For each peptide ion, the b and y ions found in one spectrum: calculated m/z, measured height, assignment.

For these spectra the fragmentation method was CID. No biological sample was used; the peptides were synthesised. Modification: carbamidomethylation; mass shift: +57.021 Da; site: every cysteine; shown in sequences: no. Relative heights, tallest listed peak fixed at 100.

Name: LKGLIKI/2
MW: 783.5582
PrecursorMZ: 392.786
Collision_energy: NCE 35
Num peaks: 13
132.102 6 y1
242.186 28 b2
260.197 10 y2
299.208 1 b3
327.239 11 b6++
336.244 24 y6++
373.281 5 y3
412.292 5 b4
486.365 3 y4
525.376 17 b5
543.386 100 y5
653.471 18 b6
671.481 18 y6

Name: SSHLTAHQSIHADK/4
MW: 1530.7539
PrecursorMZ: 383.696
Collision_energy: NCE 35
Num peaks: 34
147.113 12 y1
156.569 1 b3++
175.071 10 b2
213.111 2 b4++
235.622 6 y4++
262.140 2 y2
263.635 2 b5++
266.808 1 y7+++
312.130 22 b3
333.177 16 y3
335.680 7 y6++
336.174 13 y9+++
354.849 4 b10+++
367.683 27 b7++
399.709 5 y7++
400.535 13 b11+++
407.551 28 y11+++
424.214 2 b12+++
425.214 4 b4
431.712 5 b8++
453.237 100 y12+++
462.557 55 b13+++
468.238 55 y8++
470.236 9 y4
475.228 7 b9++
482.248 12 y13+++
503.757 7 y9++
526.262 2 b5
531.770 4 b10++
554.281 5 y10++
597.299 4 b6
600.299 2 b11++
610.823 5 y11++
670.352 4 y6

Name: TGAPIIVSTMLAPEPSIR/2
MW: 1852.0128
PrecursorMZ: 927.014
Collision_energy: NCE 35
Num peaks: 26
440.250 2 b5
472.288 15 y4
553.334 4 b6
601.330 2 y5
650.850 1 y12++
652.403 7 b7
698.383 100 y6
707.392 2 y13++
739.435 3 b8
763.934 1 y14++
769.420 54 y7
812.461 6 y15++
840.483 5 b9
847.979 1 y16++
876.490 2 y17++
882.504 23 y8
971.523 6 b10
1013.545 8 y9
1084.607 20 b11
1114.593 6 y10
1155.644 32 b12
1201.625 14 y11
1252.697 1 b13
1300.693 9 y12
1381.740 4 b14
1413.777 3 y13

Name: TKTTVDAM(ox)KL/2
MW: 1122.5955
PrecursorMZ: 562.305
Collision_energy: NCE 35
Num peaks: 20
230.150 33 b2
260.197 7 y2
331.198 8 b3
359.193 2 b7++
397.210 1 y7++
407.232 4 y3
432.245 4 b4
447.734 2 y8++
478.269 38 y4
496.758 24 b9++
511.781 9 y9++
531.314 35 b5
593.296 23 y5
646.341 30 b6
692.365 12 y6
717.378 6 b7
793.412 30 y7
864.413 18 b8
894.460 100 y8
992.508 2 b9

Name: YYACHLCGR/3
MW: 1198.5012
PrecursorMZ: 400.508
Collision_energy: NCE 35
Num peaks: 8
232.140 1 y2
321.661 6 y5++
327.134 10 b2
392.171 4 y3
437.195 100 y7++
505.255 3 y4
518.726 21 y8++
642.314 2 y5

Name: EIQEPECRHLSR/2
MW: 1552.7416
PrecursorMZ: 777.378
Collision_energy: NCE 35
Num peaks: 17
371.193 4 b3
375.235 7 y3
414.716 33 y6++
500.235 4 b4
512.294 37 y4
527.764 85 y8++
592.285 7 y9++
646.806 7 b10++
656.315 7 y10++
668.395 4 y5
690.322 7 b11++
712.857 100 y11++
726.330 7 b6
828.426 26 y6
1042.462 15 b8
1054.521 7 y8
1379.637 15 b11

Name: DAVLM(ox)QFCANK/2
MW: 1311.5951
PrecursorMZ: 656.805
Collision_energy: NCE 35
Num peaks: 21
187.071 2 b2
261.156 22 y2
286.140 50 b3
332.193 27 y3
399.224 25 b4
457.697 8 y7++
492.223 62 y4
514.239 89 y8++
546.259 37 b5
563.773 91 y9++
599.291 10 y10++
639.292 84 y5
674.318 25 b6
767.350 50 y6
821.386 55 b7
914.386 100 y7
981.417 37 b8
1027.470 98 y8
1052.454 43 b9
1126.538 5 y9
1166.497 39 b10

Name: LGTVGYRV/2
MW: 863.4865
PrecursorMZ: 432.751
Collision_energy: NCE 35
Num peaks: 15
171.113 6 b2
272.160 13 b3
274.187 6 y2
297.174 4 y5++
347.698 16 y6++
371.229 16 b4
374.211 17 b7++
376.208 1 y7++
437.251 6 y3
494.272 100 y4
591.314 1 b6
593.341 25 y5
694.388 13 y6
747.415 5 b7
751.410 8 y7

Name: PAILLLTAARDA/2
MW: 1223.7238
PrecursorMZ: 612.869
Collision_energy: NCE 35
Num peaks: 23
205.082 3 y2
282.181 20 b3
361.183 17 y3
395.265 32 b4
415.740 4 y8++
432.220 35 y4
503.257 41 y5
508.349 55 b5
510.832 100 b10++
528.824 2 y10++
564.343 2 y11++
568.345 48 b11++
604.305 75 y6
621.433 21 b6
717.389 67 y7
722.481 21 b7
793.518 11 b8
830.473 36 y8
864.555 11 b9
943.557 21 y9
1020.656 14 b10
1056.641 9 y10
1127.678 2 y11

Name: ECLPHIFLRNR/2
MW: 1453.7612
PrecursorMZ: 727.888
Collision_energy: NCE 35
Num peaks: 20
289.162 4 y2
290.081 5 b2
403.165 3 b3
445.263 1 y3
478.283 3 y7++
526.809 38 y8++
558.347 3 y4
583.351 13 y9++
637.276 5 b5
640.832 4 b10++
663.367 100 y10++
705.415 14 y5
750.360 5 b6
818.500 5 y6
897.429 4 b7
955.558 3 y7
1010.513 5 b8
1052.611 7 y8
1166.614 4 b9
1280.657 11 b10

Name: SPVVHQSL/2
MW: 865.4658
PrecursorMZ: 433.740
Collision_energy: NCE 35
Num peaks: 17
132.102 7 y1
185.092 28 b2
219.134 21 y2
284.160 30 b3
324.677 15 b6++
341.698 39 y6++
347.193 14 y3
368.193 58 b7++
383.229 16 b4
390.224 100 y7++
484.251 34 y4
520.288 21 b5
583.320 60 y5
648.346 25 b6
682.388 73 y6
735.378 24 b7
779.441 3 y7